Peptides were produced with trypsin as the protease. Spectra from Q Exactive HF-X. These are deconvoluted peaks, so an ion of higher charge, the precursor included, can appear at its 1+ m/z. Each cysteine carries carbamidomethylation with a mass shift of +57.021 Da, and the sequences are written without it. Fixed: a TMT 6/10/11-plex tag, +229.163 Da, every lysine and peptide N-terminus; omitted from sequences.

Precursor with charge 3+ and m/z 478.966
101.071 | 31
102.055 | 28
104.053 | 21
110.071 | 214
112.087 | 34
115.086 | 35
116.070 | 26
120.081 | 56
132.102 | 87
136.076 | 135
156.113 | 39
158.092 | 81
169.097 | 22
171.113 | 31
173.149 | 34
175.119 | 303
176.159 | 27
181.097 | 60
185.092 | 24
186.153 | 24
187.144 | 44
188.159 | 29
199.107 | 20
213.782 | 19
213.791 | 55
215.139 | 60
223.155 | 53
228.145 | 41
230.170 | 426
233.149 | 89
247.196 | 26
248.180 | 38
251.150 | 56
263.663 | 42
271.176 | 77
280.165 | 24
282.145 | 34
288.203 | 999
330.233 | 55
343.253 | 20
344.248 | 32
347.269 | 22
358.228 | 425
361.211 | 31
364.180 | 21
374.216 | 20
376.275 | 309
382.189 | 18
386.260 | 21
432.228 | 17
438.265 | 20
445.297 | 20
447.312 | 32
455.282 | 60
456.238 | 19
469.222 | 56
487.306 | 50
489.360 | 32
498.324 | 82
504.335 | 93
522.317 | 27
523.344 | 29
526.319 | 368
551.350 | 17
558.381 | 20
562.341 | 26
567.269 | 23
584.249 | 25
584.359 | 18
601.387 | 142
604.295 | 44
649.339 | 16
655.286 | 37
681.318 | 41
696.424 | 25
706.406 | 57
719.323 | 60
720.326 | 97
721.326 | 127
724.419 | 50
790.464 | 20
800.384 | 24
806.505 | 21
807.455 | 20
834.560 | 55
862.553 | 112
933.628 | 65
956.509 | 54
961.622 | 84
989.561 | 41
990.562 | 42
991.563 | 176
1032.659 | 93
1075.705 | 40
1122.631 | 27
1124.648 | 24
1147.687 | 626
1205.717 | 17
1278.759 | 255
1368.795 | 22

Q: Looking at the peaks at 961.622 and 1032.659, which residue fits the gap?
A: Difference 71.037, in line with alanine (A) (residue mass 71.037).

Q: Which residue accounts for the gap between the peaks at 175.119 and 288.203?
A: Spacing 113.084 -> leucine or isoleucine (L/I), residue mass 113.084.

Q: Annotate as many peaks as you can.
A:
y1+: 175.119
y2+: 288.203
b1+: 358.228
b3+: 862.553
b4+: 961.622
b5+: 1032.659
b6+: 1147.687
y1-NH3+: 158.092
y2-NH3+: 271.176
a1+: 330.233
a3+: 834.560
a4+: 933.628
immonium Q: 101.071
immonium R-NH3: 112.087
immonium F: 120.081
whole tag: 230.170

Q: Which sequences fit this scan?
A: QKFVADLR
Match confidence: good
Alternatives: -

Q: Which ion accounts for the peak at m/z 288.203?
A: Assignment for m/z 288.203: y2+, i.e. the last 2 residues (LR), charge 1+.